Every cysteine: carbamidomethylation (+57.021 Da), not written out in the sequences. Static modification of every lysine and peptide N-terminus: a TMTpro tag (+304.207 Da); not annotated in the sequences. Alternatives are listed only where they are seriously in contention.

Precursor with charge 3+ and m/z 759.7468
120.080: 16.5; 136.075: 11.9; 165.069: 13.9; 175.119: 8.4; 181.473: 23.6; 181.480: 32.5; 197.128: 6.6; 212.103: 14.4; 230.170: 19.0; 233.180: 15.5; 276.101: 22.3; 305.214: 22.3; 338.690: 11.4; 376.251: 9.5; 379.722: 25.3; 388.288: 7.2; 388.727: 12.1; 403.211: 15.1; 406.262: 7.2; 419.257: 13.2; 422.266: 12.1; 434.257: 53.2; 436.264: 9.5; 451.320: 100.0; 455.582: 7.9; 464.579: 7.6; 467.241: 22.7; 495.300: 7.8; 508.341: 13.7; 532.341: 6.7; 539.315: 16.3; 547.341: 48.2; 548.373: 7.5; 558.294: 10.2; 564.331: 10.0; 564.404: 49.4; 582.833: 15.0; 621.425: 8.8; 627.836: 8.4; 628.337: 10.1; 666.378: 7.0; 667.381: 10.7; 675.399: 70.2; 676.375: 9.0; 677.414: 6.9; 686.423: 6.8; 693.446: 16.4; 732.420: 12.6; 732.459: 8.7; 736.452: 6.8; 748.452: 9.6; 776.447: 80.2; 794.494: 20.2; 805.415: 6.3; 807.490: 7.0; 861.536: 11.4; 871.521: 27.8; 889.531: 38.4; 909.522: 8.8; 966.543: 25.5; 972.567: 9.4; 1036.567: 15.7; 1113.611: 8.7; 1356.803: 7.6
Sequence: EIQTIM(+15.99)QFGDTEIK
Estimated confidence: 60%
Lower-ranked matches: EIQTLM(+15.99)QFGDTEIK (35%)
Mass alone cannot separate the I and L versions.
Precursor neutral mass: 2276.219 Da
Ion assignments (first sequence): imm(F) (120.080), int(M(+15.99)Q) (276.101), tag ion (305.214), a1 (406.262), b1 (434.257), y1 (451.320), b2 (547.341), y2 (564.404), b3 (675.399), y3 (693.446), a4 (748.452), b4 (776.447), y4 (794.494), a5 (861.536), b5-H2O (871.521), b5 (889.531), y5 (909.522), y6 (966.543), b6-CH4SO (972.567), b6 (1036.567), y7 (1113.611)

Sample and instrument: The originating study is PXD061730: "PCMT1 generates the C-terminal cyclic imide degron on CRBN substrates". Organisms in this study: Homo sapiens and Mus musculus. Urea lysis, reduction and alkylation, methanol-chloroform precipitation, Lys-C/trypsin digestion, TMTpro 16-plex labelling, high-pH reverse-phase fractionation into 20 pooled fractions, LC-MS/MS on an Orbitrap Eclipse. Recorded for this sample: run type: fraction series; material: hippocampus; tmt channels: wild type and Crbn knockout mice (4 each); fraction: 10. Digest: trypsin. Tandem mass spectra were obtained on Orbitrap Eclipse by means of HCD fragmentation.